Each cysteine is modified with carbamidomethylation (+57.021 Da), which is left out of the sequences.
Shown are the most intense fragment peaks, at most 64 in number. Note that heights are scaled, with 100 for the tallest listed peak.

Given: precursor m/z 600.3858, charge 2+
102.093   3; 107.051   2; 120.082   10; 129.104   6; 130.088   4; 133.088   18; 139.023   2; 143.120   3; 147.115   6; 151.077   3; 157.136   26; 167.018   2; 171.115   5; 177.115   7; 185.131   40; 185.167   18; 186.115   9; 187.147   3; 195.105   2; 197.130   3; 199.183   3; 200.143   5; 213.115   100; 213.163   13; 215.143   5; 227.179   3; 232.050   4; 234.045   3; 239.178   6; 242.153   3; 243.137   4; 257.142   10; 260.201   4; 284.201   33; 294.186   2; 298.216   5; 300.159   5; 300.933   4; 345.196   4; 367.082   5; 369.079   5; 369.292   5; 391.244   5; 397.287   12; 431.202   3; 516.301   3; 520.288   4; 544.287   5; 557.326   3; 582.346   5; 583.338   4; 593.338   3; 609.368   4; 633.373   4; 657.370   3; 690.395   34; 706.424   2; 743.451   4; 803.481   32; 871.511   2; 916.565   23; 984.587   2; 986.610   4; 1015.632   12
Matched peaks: 147.115 is y1, 260.201 is y2, 391.244 is y3, 520.288 is y4, 633.373 is y5, 690.395 is y6, 803.481 is y7, 916.565 is y8, 1015.632 is y9, 185.131 is b2, 284.201 is b3, 397.287 is b4, 129.104 is y1-18, 130.088 is y1-17, 157.136 is a2, 369.292 is a4, 143.120 is LG-28 internal, 171.115 is LG internal, 185.167 is LV-28 internal, 199.183 is IL-28 internal, 213.163 is LV internal, 215.143 is LE-28 internal, 227.179 is IL internal, 243.137 is LE internal, 300.159 is GLE internal, 431.202 is GLEM internal
Sequence: ALVILGLEMLK, 0.99
Formula: C56H102N12O14S
Monoisotopic mass: 1198.7359 Da
Precursor error: +17.6 ppm
Explained intensity: 54%
Cleavages seen: 9 of 10
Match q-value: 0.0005
From protein: Single-stranded-DNA-specific exonuclease RecJ (recJ, A0AAW8R8G5)
Residues: 241-251

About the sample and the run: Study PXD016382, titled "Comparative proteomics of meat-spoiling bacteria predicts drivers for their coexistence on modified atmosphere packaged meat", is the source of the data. Sample conditions: material: bacterial cells; medium: meat simulation medium; time: exponential growth phase. The protein sample was treated with trypsin for digestion. Data were collected with HCD fragmentation on Q Exactive HF-X.